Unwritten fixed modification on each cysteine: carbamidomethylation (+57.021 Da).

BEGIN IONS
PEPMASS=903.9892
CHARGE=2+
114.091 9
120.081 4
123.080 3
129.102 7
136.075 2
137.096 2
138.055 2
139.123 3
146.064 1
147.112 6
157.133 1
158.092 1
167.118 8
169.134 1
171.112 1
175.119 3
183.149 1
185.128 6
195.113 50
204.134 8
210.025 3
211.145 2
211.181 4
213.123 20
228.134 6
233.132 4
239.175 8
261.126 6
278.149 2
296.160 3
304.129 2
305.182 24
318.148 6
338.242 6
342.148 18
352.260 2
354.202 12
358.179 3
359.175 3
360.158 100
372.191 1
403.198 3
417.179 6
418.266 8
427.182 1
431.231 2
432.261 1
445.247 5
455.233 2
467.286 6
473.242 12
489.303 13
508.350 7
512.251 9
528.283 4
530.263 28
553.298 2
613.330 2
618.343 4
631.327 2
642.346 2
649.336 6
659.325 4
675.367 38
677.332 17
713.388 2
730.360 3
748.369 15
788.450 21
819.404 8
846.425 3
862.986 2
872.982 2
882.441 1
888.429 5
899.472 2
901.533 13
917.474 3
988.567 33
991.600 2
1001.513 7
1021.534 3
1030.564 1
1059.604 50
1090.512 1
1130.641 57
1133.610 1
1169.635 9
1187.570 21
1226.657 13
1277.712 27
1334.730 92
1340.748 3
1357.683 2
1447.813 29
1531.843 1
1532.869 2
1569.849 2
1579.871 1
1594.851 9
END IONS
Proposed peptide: [Acetyl]-VAM[Oxidation]IGFAASLLGEAITGK (confidence 0.75)
Neutral mass: 1805.964 Da
Identified fragments: 114.091 = a1 | 120.081 = imm(F) | 129.102 = y1-18 | 147.112 = y1 | 171.112 = IG internal | 185.128 = a2 | 195.113 = b2-18 | 204.134 = y2 | 213.123 = b2 | 233.132 = M[Oxidation]I-28 internal | 261.126 = M[Oxidation]I internal | 296.160 = b3-64 | 305.182 = y3 | 318.148 = M[Oxidation]IG internal | 342.148 = b3-18 | 360.158 = b3 | 418.266 = y4 | 445.247 = a4 | 455.233 = b4-18 | 473.242 = b4 | 489.303 = y5 | 512.251 = b5-18 | 530.263 = b5 | 613.330 = b6-64 | 618.343 = y6 | 649.336 = a6 | 659.325 = b6-18 | 675.367 = y7 | 677.332 = b6 | 730.360 = b7-18 | 748.369 = b7 | 788.450 = y8 | 819.404 = b8 | 888.429 = b9-18 | 901.533 = y9 | 988.567 = y10 | 1001.513 = b10-18 | 1059.604 = y11 | 1130.641 = y12 | 1277.712 = y13 | 1334.730 = y14 | 1447.813 = y15 | 1594.851 = y16

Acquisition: The biological material was derived from Nicotiana benthamiana. Sample conditions: material: leaf nuclear fractions and isolated Cajal bodies; extract: fluorescence-activated sorted nuclei and particles, crosslink reversed; method: label-free, Orbitrap Exploris 480, top20 HCD; pooled peak list. Enzyme used for proteolysis: trypsin. Fragment peaks have been charge-reduced to 1+ wherever their charge could be determined.